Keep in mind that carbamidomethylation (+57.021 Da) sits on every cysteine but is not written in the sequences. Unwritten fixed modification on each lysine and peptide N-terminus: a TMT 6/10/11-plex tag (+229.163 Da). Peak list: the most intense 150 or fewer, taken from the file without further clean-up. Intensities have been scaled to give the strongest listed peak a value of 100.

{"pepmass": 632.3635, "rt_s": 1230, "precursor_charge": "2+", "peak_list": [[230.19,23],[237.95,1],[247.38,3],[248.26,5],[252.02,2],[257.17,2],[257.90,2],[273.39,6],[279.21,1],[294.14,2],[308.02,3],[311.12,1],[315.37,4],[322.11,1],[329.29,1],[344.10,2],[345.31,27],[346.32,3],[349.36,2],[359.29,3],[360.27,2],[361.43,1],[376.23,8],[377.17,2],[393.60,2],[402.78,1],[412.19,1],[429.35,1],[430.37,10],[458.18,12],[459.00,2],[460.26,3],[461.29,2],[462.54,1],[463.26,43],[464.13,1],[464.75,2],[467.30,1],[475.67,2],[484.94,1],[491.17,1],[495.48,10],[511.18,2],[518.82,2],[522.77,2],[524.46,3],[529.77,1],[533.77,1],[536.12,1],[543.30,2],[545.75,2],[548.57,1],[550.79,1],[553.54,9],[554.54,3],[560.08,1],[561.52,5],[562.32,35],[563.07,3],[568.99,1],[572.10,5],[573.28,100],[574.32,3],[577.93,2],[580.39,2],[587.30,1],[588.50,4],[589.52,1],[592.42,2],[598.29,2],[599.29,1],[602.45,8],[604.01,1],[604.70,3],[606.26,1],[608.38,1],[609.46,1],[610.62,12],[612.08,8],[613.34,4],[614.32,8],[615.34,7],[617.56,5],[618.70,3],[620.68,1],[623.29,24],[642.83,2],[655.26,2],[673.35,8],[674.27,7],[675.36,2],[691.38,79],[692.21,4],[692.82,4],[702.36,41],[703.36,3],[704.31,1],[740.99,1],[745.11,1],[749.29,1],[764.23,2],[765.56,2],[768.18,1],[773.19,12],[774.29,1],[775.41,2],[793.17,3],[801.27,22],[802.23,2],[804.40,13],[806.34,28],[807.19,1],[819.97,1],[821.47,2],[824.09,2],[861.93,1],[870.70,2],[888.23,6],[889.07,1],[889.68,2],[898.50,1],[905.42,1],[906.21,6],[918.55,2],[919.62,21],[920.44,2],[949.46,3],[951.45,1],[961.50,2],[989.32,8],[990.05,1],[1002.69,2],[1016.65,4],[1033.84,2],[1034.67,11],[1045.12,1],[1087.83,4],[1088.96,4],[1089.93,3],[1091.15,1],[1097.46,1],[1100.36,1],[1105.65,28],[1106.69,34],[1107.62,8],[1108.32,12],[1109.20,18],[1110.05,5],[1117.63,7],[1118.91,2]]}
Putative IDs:
1. DLDEVSK	0.50
2. DIDEVSK	0.50
These differ only by I and L, which have the same mass.
Matched peaks for the leading candidate: b1 at 345.31, y1-NH3 at 359.29, y1 at 376.23, y1 isotope at 377.17, a2 at 430.37, b2 at 458.18, b2 isotope at 459.00, y2 at 463.26, y2 isotope at 464.13, y3 at 562.32, b3 at 573.28, b3 isotope at 574.32, precursor-H2O^2+ at 623.29, y4-H2O at 673.35, y4 at 691.38, y4 isotope at 692.21, b4 at 702.36, b4 isotope at 703.36, b5 at 801.27, b5 isotope at 802.23, y5 at 806.34, y5 isotope at 807.19, y6 at 919.62, y6 isotope at 920.44

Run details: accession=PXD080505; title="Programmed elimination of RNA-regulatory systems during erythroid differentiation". Species in the dataset: Homo sapiens and Mus musculus. Experimental condition: material: sorted blood reticulocytes; method: TMT multiplexed, SPS-MS3 with FAIMS; fraction: BPRP fraction 07. The sample was digested using trypsin. Fragmented using CID. Fragment masses are of low resolution, good to about 0.5 m/z.